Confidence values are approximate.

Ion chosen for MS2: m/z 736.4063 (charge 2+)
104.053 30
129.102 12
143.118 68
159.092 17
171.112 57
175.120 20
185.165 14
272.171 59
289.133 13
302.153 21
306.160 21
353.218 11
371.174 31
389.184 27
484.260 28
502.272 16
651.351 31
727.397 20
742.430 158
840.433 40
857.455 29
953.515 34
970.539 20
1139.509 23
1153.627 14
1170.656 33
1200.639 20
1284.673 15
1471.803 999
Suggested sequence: AVMSLIDSNIRPR
Match confidence: 99%
Error: +0.2 ppm | Share of listed intensity explained: 94% | Backbone bonds with an ion: 8 of 12 | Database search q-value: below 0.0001 | Source protein: Dihydroxy-acid dehydratase (ilvD, A0A060HN71) | Location: 236-248
Fragment matches: 104.053: imm M; 143.118: a2; 171.112: b2; 175.120: y1; 272.171: y2; 302.153: b3; 371.174: b4-H2O; 389.184: b4; 484.260: b5-H2O; 502.272: b5; 651.351: y11++; 727.397: prec-H2O++; 742.430: y6; 840.433: y7-NH3; 857.455: y7; 953.515: y8-NH3; 970.539: y8; 1153.627: y10-NH3; 1170.656: y10; 1200.639: b11; 1284.673: y11-NH3; 1471.803: prec

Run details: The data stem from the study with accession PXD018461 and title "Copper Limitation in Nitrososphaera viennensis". Taxonomy: Nitrososphaera viennensis EN76. The proteins had been digested by trypsin. The peptides were measured on Q Exactive Plus. Note that fragments of known charge are reported as if singly charged.